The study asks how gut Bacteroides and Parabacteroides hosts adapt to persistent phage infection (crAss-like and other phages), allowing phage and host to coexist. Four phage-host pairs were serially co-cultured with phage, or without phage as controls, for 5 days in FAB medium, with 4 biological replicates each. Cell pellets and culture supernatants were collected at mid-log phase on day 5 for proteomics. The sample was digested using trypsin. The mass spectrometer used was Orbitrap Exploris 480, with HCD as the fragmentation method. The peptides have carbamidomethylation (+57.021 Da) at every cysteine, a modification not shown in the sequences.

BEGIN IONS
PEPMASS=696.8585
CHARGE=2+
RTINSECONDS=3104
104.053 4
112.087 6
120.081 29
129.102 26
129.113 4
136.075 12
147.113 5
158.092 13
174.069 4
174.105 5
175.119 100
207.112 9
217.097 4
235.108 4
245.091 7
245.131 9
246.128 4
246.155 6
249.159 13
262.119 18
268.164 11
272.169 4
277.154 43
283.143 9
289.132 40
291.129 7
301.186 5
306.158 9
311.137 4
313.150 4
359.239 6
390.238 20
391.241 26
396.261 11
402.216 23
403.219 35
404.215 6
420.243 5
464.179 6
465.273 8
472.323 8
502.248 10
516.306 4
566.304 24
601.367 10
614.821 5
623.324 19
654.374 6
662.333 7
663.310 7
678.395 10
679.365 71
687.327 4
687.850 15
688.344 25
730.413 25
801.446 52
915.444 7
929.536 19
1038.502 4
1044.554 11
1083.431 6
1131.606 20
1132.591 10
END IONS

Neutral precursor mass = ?
The m/z less the proton mass (1.00728), all multiplied by 2, is 1391.702 Da.

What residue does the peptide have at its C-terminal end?
The residue is arginine (R).

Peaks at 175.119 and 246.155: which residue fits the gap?
Here the gap is 71.036, a match for alanine (A) with its residue mass of 71.037.

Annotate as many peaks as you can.
- 112.09: imm R-NH3
- 120.08: imm F
- 129.11: imm R
- 158.09: y1-NH3
- 175.12: y1
- 245.09: b2-NH3
- 246.16: y2
- 262.12: b2
- 359.24: y3
- 464.18: b4
- 465.27: y8++
- 472.32: y4
- 566.30: y10++
- 601.37: y5
- 623.32: y11++
- 663.31: b6
- 687.85: precursor-H2O++
- 688.34: precursor-NH3++
- 730.41: y6
- 801.45: y7
- 929.54: y8
- 1131.61: y10

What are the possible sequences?
FNSDKAEELIAR
ID confidence: confident, 99%
Not ruled out: n/a